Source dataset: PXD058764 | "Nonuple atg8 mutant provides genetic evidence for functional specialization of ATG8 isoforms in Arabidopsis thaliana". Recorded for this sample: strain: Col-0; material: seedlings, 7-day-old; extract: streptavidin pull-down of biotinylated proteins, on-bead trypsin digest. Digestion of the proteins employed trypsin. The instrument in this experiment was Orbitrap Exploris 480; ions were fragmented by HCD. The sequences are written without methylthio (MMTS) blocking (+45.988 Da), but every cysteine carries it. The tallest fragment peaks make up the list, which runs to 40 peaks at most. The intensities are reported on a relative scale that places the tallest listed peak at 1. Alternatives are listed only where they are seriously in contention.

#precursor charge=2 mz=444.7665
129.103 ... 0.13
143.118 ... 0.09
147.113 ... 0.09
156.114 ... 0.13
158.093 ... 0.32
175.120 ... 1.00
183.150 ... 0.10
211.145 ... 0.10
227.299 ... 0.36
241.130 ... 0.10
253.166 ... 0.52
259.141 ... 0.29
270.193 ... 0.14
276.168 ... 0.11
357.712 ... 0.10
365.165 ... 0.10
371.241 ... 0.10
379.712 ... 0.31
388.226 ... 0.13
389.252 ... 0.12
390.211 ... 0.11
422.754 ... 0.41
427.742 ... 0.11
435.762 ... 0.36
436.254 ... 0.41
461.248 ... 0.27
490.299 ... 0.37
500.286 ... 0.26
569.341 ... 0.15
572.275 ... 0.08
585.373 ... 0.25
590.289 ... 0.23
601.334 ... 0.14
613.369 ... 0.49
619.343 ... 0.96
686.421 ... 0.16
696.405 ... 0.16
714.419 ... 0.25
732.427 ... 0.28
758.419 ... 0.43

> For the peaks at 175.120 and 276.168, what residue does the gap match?
Gap: 101.048 | Match: threonine (T) | Residue mass: 101.048

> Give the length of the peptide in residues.
7 residues long.

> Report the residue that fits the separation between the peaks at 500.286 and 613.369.
They sit 113.083 apart, and that matches leucine or isoleucine (L/I) (residue mass 113.084).

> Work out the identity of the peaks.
{"y1-17": 158.093, "y1": 175.120, "b2-17": 253.166, "y2-17": 259.141, "b2": 270.193, "y2": 276.168, "b6(2+)": 357.712, "a3": 371.241, "y6-17(2+)": 379.712, "y6(2+)": 388.226, "y3": 389.252, "precursor-18(2+)": 435.762, "precursor-17(2+)": 436.254, "y4": 490.299, "b4": 500.286, "a5": 585.373, "y5-18": 601.334, "b5": 613.369, "y5": 619.343, "a6": 686.421, "b6-18": 696.405, "b6": 714.419, "y6-17": 758.419}

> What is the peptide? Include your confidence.
LRETITR (85%); else LRETLTR (15%)
The I/L forms fit the peaks equally well.

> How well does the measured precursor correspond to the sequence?
-0.5 ppm, based on a calculated m/z of 444.7667.

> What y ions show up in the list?
y1, y2, y3, y4, y5 and y6.